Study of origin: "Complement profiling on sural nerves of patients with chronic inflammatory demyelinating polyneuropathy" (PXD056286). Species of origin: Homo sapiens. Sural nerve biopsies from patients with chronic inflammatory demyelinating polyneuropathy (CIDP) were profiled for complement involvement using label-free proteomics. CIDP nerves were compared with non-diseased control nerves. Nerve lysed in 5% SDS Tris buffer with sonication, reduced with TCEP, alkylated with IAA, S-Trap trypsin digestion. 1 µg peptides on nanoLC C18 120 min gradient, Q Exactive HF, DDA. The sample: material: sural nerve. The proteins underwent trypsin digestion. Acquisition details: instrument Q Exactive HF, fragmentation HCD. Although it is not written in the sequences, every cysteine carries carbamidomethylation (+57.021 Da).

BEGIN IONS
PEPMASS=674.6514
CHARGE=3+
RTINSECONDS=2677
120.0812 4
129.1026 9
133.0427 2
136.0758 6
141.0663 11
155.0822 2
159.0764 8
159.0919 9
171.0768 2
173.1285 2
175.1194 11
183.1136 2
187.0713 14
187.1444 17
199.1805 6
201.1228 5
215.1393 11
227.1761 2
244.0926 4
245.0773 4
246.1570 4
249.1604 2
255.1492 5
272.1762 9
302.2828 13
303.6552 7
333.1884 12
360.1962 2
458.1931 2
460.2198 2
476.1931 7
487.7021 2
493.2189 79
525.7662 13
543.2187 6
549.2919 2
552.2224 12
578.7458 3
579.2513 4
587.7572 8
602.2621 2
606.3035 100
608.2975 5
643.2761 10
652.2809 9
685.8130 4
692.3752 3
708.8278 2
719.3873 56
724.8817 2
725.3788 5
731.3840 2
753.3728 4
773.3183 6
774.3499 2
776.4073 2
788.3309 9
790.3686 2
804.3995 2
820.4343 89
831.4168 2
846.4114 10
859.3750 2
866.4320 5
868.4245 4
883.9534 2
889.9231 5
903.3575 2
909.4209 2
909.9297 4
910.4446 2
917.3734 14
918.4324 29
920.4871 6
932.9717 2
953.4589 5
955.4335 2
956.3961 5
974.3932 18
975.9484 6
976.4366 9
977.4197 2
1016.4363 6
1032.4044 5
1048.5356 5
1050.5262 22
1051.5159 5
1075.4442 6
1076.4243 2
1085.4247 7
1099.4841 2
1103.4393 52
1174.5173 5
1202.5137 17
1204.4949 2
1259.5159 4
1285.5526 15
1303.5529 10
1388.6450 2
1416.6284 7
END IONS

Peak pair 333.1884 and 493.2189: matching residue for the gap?
The separation is 160.0305, consistent with cysteine (C) with carbamidomethylation at residue mass 160.0306.

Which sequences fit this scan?
ADGSWREGDEVTLICSAR (almost certain, 99%)

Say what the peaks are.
{"175.1194": "y_1", "246.1570": "y_2", "333.1884": "y_3", "493.2189": "y_4", "606.3035": "y_5", "303.6552": "y_5(2+)", "719.3873": "y_6", "360.1962": "y_6(2+)", "820.4343": "y_7", "753.3728": "y_13(2+)", "846.4114": "y_14(2+)", "889.9231": "y_15(2+)", "918.4324": "y_16(2+)", "975.9484": "y_17(2+)", "187.0713": "b_2", "244.0926": "b_3", "859.3750": "b_8", "974.3932": "b_9", "487.7021": "b_9(2+)", "1103.4393": "b_10", "552.2224": "b_10(2+)", "1202.5137": "b_11", "1303.5529": "b_12", "652.2809": "b_12(2+)", "1416.6284": "b_13", "708.8278": "b_13(2+)", "476.1931": "y_4-NH3", "909.9297": "y_16-NH3(2+)", "1085.4247": "b_10-H2O", "543.2187": "b_10-H2O(2+)", "1285.5526": "b_12-H2O", "643.2761": "b_12-H2O(2+)", "159.0764": "a_2", "1075.4442": "a_10", "1174.5173": "a_11", "1388.6450": "a_13", "173.1285": "internal-VT-CO", "183.1136": "internal-VT-H2O", "187.1444": "internal-TL-CO", "199.1805": "internal-LI-CO", "201.1228": "internal-VT", "215.1393": "internal-TL", "227.1761": "internal-LI", "245.0773": "internal-DE", "133.0427": "imm(C(cam))", "159.0919": "imm(W)"}